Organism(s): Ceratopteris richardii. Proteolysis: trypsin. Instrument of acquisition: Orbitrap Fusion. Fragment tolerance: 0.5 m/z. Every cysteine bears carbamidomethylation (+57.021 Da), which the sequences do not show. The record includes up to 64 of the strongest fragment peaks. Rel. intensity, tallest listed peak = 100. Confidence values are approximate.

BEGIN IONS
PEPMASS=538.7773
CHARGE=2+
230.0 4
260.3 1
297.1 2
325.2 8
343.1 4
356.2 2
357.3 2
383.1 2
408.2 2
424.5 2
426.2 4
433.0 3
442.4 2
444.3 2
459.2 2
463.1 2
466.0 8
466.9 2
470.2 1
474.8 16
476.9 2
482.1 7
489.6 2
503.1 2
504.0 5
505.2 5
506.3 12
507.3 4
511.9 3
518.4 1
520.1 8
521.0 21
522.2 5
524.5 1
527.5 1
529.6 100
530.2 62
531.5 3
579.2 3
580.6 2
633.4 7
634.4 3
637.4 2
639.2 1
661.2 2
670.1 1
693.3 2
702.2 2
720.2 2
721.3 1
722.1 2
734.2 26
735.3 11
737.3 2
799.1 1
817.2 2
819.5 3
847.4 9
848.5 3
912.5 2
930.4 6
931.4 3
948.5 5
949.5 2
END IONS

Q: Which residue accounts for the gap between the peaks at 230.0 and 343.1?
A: Observed difference: 113.1. Matching residue: leucine or isoleucine (L/I). Residue mass: 113.1.

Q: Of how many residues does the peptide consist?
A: It contains 10 residues.

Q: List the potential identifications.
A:
1. GATITEDEIK	0.99

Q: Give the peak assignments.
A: b3 = 230.0; b4-H2O = 325.2; b4 = 343.1; b5-H2O = 426.2; b5 = 444.3; y8 2+ = 474.8; y4 = 504.0; precursor-H2O 2+ = 529.6; y5 = 633.4; y5 isotope = 634.4; y6 = 734.2; y6 isotope = 735.3; b8 = 817.2; y7 = 847.4; y7 isotope = 848.5; y8 = 948.5; y8 isotope = 949.5

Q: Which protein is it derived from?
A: 4-coumarate--CoA ligase (KP509_12G038600, A0A8T2TK99), residues 529 to 538.

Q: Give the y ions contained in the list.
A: y4, y5, y6, y7 and y8.

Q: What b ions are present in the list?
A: b3, b4, b5 and b8.

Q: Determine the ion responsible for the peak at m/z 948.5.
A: The ion observed at m/z 948.5 is y8. It represents the last 8 residues (TITEDEIK), charge 1+.